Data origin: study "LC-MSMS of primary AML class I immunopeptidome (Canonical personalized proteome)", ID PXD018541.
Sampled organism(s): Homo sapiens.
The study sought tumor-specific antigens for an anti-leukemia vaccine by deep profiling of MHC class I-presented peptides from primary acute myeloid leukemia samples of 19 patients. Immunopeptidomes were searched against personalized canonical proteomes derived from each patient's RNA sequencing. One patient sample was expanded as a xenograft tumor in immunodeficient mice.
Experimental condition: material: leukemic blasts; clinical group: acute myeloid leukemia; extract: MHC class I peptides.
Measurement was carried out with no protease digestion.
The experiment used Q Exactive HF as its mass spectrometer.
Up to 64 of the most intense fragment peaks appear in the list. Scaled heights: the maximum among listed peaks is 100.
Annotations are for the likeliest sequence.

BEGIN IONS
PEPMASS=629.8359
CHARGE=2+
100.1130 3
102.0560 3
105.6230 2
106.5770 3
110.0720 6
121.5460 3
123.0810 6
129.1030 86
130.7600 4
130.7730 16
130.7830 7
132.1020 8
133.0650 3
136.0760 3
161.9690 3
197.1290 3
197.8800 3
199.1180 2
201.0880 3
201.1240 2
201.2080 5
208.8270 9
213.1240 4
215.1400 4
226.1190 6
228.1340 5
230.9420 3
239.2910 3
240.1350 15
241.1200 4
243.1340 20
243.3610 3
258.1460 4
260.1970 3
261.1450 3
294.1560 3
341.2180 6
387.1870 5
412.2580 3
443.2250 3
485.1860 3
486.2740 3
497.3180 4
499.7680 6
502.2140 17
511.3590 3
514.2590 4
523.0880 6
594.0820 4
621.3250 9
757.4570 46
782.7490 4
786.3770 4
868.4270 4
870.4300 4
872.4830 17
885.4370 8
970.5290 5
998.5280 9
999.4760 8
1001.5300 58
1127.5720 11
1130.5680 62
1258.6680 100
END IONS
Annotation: 1258.6680 = prec, 1130.5680 = y(9), 1001.5300 = y(8), 757.4570 = y(6), 243.1340 = y(2)-H2O, 502.2140 = b(4), 872.4830 = y(7), 240.1350 = b(2)-H2O, 1127.5720 = b(9), 621.3250 = prec-NH3++, 998.5280 = b(8), 132.1020 = y(1), 885.4370 = b(7), 499.7680 = b(8)++, 970.5290 = a(8), 387.1870 = b(3), 241.1200 = b(2)-NH3, 786.3770 = b(6), 497.3180 = internal QRVI, 258.1460 = b(2), 102.0560 = imm(E), 485.1860 = b(4)-NH3, 443.2250 = b(7)++, 261.1450 = y(2)
Ranking:
#1 KEEDQRVIEL, probability 99%
Calculated mass: 1257.6565 Da | Mass error: +0.6 ppm | Share of listed intensity explained: 62% | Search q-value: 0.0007